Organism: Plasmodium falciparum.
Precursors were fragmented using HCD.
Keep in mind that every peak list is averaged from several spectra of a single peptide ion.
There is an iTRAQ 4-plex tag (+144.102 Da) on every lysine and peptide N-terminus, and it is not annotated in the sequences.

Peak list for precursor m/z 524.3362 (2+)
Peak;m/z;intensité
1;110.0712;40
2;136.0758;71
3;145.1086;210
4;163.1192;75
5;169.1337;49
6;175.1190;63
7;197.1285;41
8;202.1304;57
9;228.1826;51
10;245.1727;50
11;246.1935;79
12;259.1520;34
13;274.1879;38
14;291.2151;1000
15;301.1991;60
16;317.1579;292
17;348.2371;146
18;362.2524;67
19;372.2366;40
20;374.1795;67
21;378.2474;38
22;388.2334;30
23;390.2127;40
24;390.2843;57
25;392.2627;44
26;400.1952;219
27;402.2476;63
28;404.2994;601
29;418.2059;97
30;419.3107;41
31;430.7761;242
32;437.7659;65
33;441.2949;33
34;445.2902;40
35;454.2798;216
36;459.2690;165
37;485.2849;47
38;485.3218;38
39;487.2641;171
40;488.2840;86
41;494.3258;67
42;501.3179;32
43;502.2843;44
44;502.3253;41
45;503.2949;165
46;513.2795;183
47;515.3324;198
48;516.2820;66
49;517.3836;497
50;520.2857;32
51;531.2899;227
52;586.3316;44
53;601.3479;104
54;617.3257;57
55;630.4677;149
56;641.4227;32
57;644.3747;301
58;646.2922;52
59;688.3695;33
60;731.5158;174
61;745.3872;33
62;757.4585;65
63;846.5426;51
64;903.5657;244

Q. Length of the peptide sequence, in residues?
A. Peptide length = 7 residues.

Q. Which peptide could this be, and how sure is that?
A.
#1 GDTIIIK | very high, 99%

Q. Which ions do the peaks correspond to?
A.
m/z 145.1086: cleaved tag
m/z 202.1304: b1
m/z 274.1879: y1-NH3
m/z 291.2151: y1
m/z 317.1579: b2
m/z 390.2127: a3
m/z 400.1952: b3-H2O
m/z 404.2994: y2
m/z 418.2059: b3
m/z 503.2949: a4
m/z 513.2795: b4-H2O
m/z 515.3324: precursor-H2O 2+
m/z 517.3836: y3
m/z 531.2899: b4
m/z 630.4677: y4
m/z 644.3747: b5
m/z 731.5158: y5
m/z 757.4585: b6
m/z 846.5426: y6

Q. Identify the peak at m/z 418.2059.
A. The ion at m/z 418.2059 is b3, corresponding to the first 3 residues (GDT), charge 1+.

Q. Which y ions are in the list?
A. y1, y2, y3, y4, y5 and y6.

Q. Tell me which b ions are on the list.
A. b1, b2, b3, b4, b5 and b6.